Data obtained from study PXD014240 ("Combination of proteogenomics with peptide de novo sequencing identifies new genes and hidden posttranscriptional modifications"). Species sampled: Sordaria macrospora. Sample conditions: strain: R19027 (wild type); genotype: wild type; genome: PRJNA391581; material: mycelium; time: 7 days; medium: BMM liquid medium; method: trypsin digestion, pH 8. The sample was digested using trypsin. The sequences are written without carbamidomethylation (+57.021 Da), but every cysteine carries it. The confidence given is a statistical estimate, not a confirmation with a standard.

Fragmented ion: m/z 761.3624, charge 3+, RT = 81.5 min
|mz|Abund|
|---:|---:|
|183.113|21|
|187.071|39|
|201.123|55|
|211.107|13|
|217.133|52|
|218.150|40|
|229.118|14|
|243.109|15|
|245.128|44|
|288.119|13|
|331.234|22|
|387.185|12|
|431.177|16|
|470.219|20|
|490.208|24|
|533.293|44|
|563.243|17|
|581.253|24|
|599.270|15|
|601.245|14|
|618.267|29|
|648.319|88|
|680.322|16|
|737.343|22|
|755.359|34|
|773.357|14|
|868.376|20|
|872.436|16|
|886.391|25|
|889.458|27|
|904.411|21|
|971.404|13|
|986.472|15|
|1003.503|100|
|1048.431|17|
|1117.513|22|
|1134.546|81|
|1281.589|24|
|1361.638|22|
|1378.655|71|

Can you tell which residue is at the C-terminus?
Lysine (K)

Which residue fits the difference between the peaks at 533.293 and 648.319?
Observed difference: 115.026. Matching residue: aspartate (D). Residue mass: 115.027.

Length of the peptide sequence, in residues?
Peptide length = 21 residues.

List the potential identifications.
1. EVGETTVGMPFMNQLDSDIAK [99%]

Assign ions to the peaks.
| m/z | ion |
|---|---|
| 187.071 | int(GE) |
| 201.123 | a2 |
| 211.107 | b2-H2O |
| 217.133 | int(PF-CO) |
| 218.150 | y2 |
| 229.118 | b2 |
| 243.109 | int(NQ) |
| 245.128 | int(PF) |
| 288.119 | int(GET) |
| 331.234 | y3 |
| 387.185 | int(VGET) |
| 431.177 | int(LDSD) |
| 490.208 | int(PFMN) |
| 533.293 | y5 |
| 599.270 | b6-H2O |
| 618.267 | int(PFMNQ) |
| 648.319 | y6 |
| 755.359 | y13++ |
| 773.357 | b8 |
| 872.436 | y8-NH3 |
| 886.391 | b9-H2O |
| 889.458 | y8 |
| 904.411 | b9 |
| 986.472 | y9-NH3 |
| 1003.503 | y9 |
| 1117.513 | y10-NH3 |
| 1134.546 | y10 |
| 1361.638 | y12-NH3 |
| 1378.655 | y12 |

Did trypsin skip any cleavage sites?
Missed cleavages: none.

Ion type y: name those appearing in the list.
y2, y3, y5, y6, y8, y9, y10, y12 and y13.